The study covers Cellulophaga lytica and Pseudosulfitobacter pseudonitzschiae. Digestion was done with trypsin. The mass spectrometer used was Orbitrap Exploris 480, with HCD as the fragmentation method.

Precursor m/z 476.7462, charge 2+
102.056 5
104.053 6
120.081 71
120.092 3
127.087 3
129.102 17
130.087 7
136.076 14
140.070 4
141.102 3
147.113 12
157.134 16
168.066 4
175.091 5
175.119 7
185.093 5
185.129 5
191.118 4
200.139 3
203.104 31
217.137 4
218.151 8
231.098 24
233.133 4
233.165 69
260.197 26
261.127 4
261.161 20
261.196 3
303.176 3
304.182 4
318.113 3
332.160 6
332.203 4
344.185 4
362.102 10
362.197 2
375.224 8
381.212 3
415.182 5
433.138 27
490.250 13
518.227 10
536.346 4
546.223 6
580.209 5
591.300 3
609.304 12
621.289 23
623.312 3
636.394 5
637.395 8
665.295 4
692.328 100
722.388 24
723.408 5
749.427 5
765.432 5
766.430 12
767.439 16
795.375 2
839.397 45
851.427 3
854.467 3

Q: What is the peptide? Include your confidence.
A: LFAMDDIK
Conf.: high

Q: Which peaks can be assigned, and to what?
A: 104.053 is imm M, 120.081 is imm F, 129.102 is y1-H2O, 130.087 is y1-NH3, 147.113 is y1, 233.165 is a2, 260.197 is y2, 261.161 is b2, 318.113 is internal-AMD, 362.102 is internal-MDD, 375.224 is y3, 433.138 is internal-AMDD, 490.250 is y4, 621.289 is y5, 692.328 is y6, 839.397 is y7

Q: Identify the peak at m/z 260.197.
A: The ion y2 gives the peak at m/z 260.197; it corresponds to the last 2 residues (IK), charge 1+.

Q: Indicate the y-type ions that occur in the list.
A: y1, y2, y3, y4, y5, y6 and y7.